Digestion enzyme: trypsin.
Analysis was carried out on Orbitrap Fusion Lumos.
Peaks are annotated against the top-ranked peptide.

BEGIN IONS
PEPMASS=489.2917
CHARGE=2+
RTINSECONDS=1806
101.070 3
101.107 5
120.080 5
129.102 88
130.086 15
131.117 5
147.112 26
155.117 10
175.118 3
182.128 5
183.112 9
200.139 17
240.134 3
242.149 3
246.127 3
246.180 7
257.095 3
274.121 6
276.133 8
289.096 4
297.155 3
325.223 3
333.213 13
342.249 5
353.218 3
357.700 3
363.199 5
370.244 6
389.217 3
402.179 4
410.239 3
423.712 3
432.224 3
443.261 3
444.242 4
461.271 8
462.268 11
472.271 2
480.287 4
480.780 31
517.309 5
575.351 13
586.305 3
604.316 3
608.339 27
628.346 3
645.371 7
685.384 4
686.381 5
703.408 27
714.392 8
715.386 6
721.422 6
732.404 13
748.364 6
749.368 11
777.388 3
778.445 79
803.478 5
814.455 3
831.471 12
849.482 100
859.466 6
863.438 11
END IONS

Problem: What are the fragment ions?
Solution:
- y1, 147.112
- y2, 246.180
- y3, 333.213
- y4, 461.271
- y5, 608.339
- y6, 721.422
- y7, 778.445
- y8, 849.482
- b2, 200.139
- b4, 370.244
- b5, 517.309
- b6, 645.371
- b7, 732.404
- b8, 831.471
- y1-H2O, 129.102
- y1-NH3, 130.086
- y4-H2O, 443.261
- y4-NH3, 444.242
- y6-H2O, 703.408
- b2-H2O, 182.128
- b2-NH3, 183.112
- b3-NH3, 240.134
- b4-NH3, 353.218
- b6-NH3, 628.346
- b7-H2O, 714.392
- b7-H2O++, 357.700
- a1, 101.107
- a4, 342.249
- a8, 803.478
- prec-H2O++, 480.287
- prec-NH3++, 480.780
- internal AGI, 242.149
- internal FQ, 276.133
- internal IFQ, 389.217
- Q immonium, 101.070
- F immonium, 120.080

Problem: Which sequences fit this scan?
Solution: KAGIFQSVK (99%)

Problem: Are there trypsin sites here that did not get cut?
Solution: 1, located after K1.

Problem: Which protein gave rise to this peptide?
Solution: Cytochrome c oxidase subunit 6C (COX6C, P09669), residues 67 to 75.

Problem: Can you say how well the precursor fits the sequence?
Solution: The error is -1.8 ppm relative to the theoretical m/z of 489.2926.